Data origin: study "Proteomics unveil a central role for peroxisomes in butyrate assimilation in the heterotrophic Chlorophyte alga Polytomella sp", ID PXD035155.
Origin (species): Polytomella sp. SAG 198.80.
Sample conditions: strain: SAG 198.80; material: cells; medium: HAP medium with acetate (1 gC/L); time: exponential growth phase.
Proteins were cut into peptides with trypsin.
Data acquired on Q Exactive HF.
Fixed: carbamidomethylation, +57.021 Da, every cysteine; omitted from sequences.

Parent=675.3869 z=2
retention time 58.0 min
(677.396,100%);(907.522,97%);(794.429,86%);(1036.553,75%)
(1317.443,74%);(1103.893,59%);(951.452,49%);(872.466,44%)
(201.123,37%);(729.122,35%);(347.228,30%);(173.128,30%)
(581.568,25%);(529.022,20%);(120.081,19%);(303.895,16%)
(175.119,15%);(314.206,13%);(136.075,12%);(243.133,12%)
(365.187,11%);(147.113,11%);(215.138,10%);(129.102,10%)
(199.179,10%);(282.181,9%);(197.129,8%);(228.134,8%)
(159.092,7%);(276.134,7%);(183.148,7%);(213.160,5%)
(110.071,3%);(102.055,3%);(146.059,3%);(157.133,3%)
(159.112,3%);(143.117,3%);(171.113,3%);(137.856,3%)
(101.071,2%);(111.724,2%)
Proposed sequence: SLLELFNSVSLK
Reliability: high, 99%
Elemental formula: C62H104N14O19; Monoisotopic mass: 1348.7602 Da; Bond coverage: 5 of 11; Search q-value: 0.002; From protein: R3H domain-containing protein (PPAR00522_LOCUS5020, A0A7S0YCG1); Residues: 109-120; Measured neutral mass: 1348.759 Da
Peak labels:
102.055 → imm(E)
120.081 → imm(F)
129.102 → y1-H2O
147.113 → y1
173.128 → a2
201.123 → b2
215.138 → internal-LE-CO
243.133 → internal-LE
314.206 → b3
347.228 → y3
907.522 → y8